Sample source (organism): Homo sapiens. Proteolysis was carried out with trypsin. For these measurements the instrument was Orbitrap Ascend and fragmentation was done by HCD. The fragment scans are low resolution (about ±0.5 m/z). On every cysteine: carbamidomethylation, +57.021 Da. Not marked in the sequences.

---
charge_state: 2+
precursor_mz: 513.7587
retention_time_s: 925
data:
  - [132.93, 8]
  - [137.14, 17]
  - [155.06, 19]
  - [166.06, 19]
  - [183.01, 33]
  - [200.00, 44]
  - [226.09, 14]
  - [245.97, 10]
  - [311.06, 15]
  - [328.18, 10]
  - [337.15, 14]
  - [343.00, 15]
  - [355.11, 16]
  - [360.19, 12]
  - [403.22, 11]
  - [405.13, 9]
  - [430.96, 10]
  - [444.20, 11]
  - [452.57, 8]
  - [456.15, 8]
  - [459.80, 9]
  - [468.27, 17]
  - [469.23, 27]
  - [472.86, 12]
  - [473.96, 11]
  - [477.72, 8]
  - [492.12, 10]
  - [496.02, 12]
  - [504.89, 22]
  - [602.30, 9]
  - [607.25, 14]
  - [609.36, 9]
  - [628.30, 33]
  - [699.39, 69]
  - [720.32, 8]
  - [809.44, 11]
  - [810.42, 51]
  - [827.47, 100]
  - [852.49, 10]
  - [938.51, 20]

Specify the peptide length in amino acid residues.
Its length is 9 residues.

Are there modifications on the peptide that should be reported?
Yes - a heavy SILAC label on K9.

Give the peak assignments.
155.06 is y(1)+; 226.09 is y(2)+; 355.11 is y(3)+; 468.27 is y(4)+; 628.30 is y(5)+; 699.39 is y(6)+; 827.47 is y(7)+; 200.00 is b(2)+; 328.18 is b(3)+; 137.14 is y(1)-H2O+; 337.15 is y(3)-H2O+; 183.01 is b(2)-NH3+; 311.06 is b(3)-NH3+; 504.89 is parent-H2O++

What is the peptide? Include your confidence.
1. AQQACIEAK[Label:13C(6)15N(2)]: confident

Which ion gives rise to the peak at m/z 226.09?
The peak at m/z 226.09 is y(2)+: the last 2 residues (AK), charge 1+.

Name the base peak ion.
m/z 827.47: y(7)+, the last 7 residues (QACIEAK), charge 1+.